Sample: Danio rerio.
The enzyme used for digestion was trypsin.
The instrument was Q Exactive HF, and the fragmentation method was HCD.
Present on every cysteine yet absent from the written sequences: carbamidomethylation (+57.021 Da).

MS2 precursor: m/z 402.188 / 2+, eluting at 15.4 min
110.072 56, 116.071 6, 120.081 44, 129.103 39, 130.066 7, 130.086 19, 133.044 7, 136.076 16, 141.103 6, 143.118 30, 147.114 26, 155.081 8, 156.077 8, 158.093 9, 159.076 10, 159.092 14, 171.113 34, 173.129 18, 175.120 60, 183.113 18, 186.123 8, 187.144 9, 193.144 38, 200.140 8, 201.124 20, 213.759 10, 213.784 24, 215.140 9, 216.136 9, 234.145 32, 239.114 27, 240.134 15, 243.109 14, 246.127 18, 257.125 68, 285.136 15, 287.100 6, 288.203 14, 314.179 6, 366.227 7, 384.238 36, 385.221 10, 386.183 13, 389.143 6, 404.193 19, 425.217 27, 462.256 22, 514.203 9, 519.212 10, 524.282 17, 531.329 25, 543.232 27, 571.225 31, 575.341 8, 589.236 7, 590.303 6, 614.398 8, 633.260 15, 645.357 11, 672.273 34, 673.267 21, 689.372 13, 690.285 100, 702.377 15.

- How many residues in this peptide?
  Peptide length = 7 residues.

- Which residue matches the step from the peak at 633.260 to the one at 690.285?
  Gap of 57.025 observed, consistent with residue mass 57.021 for glycine (G).

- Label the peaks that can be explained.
  110.072 Imm-H
120.081 Imm-F
143.118 a2
171.113 b2
239.114 y2-18
257.125 y2
287.100 int. GND
386.183 y3-18
404.193 y3
514.203 int. NDFH
633.260 y5
672.273 y6-18
690.285 y6

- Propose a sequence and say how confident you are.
  1. LGNDFHT	0.98

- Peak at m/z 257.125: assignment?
  The ion at m/z 257.125 is y2, corresponding to the last 2 residues (HT), charge 1+.

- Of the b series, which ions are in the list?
  b2.

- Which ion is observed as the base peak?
  The signal at m/z 690.285 corresponds to y6, namely the last 6 residues (GNDFHT), charge 1+.